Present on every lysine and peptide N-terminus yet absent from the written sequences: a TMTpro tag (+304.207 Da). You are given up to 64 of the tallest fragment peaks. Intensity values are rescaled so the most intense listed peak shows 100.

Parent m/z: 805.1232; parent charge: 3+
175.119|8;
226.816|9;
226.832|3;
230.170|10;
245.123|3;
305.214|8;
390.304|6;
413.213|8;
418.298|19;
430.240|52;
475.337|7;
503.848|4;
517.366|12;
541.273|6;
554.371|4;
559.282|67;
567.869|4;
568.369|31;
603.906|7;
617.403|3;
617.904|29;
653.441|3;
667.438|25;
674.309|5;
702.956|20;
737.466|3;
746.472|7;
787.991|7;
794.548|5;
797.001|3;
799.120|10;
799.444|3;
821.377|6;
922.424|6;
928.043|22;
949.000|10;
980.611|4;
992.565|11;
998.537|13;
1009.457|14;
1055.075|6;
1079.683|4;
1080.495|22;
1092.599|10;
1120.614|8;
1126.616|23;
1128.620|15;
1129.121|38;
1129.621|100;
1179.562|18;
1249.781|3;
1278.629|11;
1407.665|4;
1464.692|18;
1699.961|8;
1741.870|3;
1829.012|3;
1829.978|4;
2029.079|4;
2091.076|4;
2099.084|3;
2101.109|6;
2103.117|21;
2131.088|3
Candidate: LVKGEVVASTFDEPASR
Posterior probability: 99%
PTMs: only the fixed ones; Molecular formula: C95[13C]14H179N23[15N]4O33; Calculated mass: 2412.3510 Da; Explained intensity: 61%; Backbone bonds with an ion: 14 of 16; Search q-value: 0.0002; Order not shown by the fragments: P14-S16
Ions assigned:
175.119|8 <y1+>;
226.816|9 <?>;
226.832|3 <?>;
230.170|10 <?>;
245.123|3 <y2-NH3+>;
305.214|8 <whole tag>;
390.304|6 <a1+>;
413.213|8 <y4-NH3+>;
418.298|19 <b1+>;
430.240|52 <y4+>;
475.337|7 <b3++>;
503.848|4 <b4++>;
517.366|12 <b2+>;
541.273|6 <y5-H2O+>;
554.371|4 <?>;
559.282|67 <y5+>;
567.869|4 <?>;
568.369|31 <b5++>;
603.906|7 <?>;
617.403|3 <?>;
617.904|29 <b6++>;
653.441|3 <?>;
667.438|25 <b7++>;
674.309|5 <y6+>;
702.956|20 <b8++>;
737.466|3 <b9-H2O++>;
746.472|7 <b9++>;
787.991|7 <b10-H2O++>;
794.548|5 <?>;
797.001|3 <b10++>;
799.120|10 <precursor-H2O+++>;
799.444|3 <precursor-NH3+++>;
821.377|6 <y7+>;
922.424|6 <y8+>;
928.043|22 <b12++>;
949.000|10 <y15++>;
980.611|4 <?>;
992.565|11 <b13++>;
998.537|13 <y16++>;
1009.457|14 <y9+>;
1055.075|6 <?>;
1079.683|4 <?>;
1080.495|22 <y10+>;
1092.599|10 <?>;
1120.614|8 <?>;
1126.616|23 <?>;
1128.620|15 <?>;
1129.121|38 <?>;
1129.621|100 <?>;
1179.562|18 <y11+>;
1249.781|3 <?>;
1278.629|11 <y12+>;
1407.665|4 <y13+>;
1464.692|18 <y14+>;
1699.961|8 <?>;
1741.870|3 <?>;
1829.012|3 <?>;
1829.978|4 <?>;
2029.079|4 <?>;
2091.076|4 <?>;
2099.084|3 <?>;
2101.109|6 <?>;
2103.117|21 <?>;
2131.088|3 <?>

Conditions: Enzyme used for proteolysis: trypsin. Acquisition was done on Orbitrap Fusion Lumos.